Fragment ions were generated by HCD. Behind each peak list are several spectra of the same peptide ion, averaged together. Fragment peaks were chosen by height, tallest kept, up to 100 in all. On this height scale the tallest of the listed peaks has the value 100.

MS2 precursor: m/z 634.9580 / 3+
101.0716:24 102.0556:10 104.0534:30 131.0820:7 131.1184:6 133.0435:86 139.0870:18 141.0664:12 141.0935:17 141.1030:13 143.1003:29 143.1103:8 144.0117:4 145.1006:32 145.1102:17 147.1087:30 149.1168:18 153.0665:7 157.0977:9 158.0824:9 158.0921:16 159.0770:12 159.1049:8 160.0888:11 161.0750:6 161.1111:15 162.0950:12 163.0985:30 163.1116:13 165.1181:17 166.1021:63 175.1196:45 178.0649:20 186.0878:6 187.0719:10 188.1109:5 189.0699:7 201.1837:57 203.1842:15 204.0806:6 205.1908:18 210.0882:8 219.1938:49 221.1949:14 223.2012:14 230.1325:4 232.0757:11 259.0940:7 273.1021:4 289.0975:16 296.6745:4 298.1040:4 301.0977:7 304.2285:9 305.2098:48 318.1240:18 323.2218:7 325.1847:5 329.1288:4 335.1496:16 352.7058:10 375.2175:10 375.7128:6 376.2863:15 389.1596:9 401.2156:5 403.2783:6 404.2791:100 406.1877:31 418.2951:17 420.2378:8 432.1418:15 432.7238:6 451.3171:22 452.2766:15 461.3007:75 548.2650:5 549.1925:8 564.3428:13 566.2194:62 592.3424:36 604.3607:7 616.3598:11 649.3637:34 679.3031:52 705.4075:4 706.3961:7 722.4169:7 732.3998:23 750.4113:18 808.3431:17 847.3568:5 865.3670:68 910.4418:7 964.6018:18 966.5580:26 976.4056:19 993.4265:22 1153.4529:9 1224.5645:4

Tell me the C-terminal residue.
Residue: arginine (R).

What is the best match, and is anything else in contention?
[iTRAQ8plex]-VGMGTC[Carbamidomethyl]QGELC[Carbamidomethyl]AC[Carbamidomethyl]R 99%

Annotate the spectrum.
{"y1": 175.1196, "y2": 335.1496, "y3": 406.1877, "y4": 566.2194, "y5": 679.3031, "y6": 808.3431, "y7": 865.3670, "y8": 993.4265, "y9": 1153.4529, "b1": 404.2791, "b2": 461.3007, "b3": 592.3424, "b4": 649.3637, "b5": 750.4113, "b6": 910.4418, "b9": 1224.5645, "y1-17": 158.0921, "y2-17": 318.1240, "y3-17": 389.1596, "y4-17": 549.1925, "y7-18": 847.3568, "y8-17": 976.4056, "b5-18": 732.3998, "a1": 376.2863, "a3": 564.3428, "a5": 722.4169, "internal GT-28": 131.0820, "internal GT-18": 141.0664, "internal GT": 159.0770, "internal GM-28": 161.0750, "internal QG": 186.0878, "internal GE": 187.0719, "internal GM": 189.0699, "internal C[Carbamidomethyl]A-28": 204.0806, "internal C[Carbamidomethyl]A": 232.0757, "internal C[Carbamidomethyl]Q": 289.0975, "immonium Q": 101.0716, "immonium E": 102.0556, "immonium M": 104.0534, "immonium C(cam)": 133.0435, "intact tag": 305.2098}

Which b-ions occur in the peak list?
b1, b2, b3, b4, b5, b6 and b9.

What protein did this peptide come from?
Anaerobic glycerol-3-phosphate dehydrogenase subunit A (glpA, P0A9C0), residues 465 to 478.

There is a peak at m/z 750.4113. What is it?
For m/z 750.4113, the assignment is b5: the first 5 residues (VGMGT), charge 1+.

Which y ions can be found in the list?
y1, y2, y3, y4, y5, y6, y7, y8 and y9.